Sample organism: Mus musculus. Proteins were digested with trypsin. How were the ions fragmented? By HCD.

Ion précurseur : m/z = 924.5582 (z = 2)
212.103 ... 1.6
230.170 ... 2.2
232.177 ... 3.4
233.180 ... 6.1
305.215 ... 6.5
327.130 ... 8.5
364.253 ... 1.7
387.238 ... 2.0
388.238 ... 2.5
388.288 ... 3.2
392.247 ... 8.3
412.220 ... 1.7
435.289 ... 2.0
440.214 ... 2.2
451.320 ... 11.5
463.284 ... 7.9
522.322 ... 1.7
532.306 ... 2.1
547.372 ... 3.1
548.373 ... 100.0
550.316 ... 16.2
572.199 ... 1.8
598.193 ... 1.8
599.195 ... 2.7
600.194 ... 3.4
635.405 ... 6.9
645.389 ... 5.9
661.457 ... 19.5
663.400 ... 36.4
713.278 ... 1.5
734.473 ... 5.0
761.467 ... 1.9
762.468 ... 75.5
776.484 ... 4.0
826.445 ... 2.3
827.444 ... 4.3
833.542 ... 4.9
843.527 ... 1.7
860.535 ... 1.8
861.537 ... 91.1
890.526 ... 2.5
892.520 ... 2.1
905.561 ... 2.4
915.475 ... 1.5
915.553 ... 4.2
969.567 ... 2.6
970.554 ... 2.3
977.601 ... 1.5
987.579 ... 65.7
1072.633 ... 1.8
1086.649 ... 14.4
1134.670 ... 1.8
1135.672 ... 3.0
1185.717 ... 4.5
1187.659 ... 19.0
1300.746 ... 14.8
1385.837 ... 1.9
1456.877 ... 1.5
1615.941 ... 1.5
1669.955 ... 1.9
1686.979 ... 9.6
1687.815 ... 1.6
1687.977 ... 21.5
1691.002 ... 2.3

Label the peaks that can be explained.
internal-PN (212.103), cleaved tag (305.215), internal-PND (327.130), a1 (364.253), b1 (392.247), a2 (435.289), internal-PNDI (440.214), y1 (451.320), b2 (463.284), a3 (522.322), b3-18 (532.306), y2 (548.373), b3 (550.316), a4 (635.405), b4-18 (645.389), y3 (661.457), b4 (663.400), a5 (734.473), b5 (762.468), y4 (776.484), a6 (833.542), b6-18 (843.527), b6 (861.537), y5 (890.526), prec-18(2+) (915.553), y6-18 (969.567), y6-17 (970.554), y6 (987.579), b8 (1072.633), y7 (1086.649), y8 (1185.717), b9 (1187.659), b10 (1300.746), y10 (1385.837), y11 (1456.877)

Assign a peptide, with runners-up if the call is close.
[TMTpro]-SASLVVPNDIPK[TMTpro] (99%)

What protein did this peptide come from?
FRY like transcription coactivator (Fryl, F8VQ05), residues 2254 to 2265.

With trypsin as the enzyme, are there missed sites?
No site was missed.

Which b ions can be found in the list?
b1, b2, b3, b4, b5, b6, b8, b9 and b10.